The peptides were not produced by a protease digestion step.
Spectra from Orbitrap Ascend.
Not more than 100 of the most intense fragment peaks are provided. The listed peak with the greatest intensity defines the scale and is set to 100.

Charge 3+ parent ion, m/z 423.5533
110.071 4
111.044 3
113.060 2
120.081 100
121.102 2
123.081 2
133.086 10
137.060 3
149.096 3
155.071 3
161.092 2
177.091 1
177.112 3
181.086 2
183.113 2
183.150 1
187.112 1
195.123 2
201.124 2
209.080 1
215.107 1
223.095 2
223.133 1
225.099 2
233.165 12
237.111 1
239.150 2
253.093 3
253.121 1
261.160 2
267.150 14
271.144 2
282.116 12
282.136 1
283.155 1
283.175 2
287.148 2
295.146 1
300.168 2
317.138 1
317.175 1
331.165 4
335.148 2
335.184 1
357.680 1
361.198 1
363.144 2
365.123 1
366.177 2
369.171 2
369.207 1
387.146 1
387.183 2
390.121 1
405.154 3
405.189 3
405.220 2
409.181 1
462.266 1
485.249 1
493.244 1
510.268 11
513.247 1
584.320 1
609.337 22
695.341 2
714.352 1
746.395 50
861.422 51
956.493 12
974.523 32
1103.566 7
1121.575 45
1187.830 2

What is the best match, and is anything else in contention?
FFLDHVRTSF
Reliability: very high
Alternatives: n/a

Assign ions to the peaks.
  110.071 imm. H
  120.081 imm. F
  225.099 int(DH-CO)
  233.165 int(FL-CO)
  253.093 int(DH)
  253.121 y2+
  261.160 int(FL)
  267.150 a2+
  295.146 b2+
  366.177 int(LDH)
  493.244 y4-NH3+
  510.268 y4+
  513.247 int(FLDH)
  609.337 y5+
  746.395 y6+
  861.422 y7+
  956.493 y8-H2O+
  1103.566 b9+
  1121.575 y9+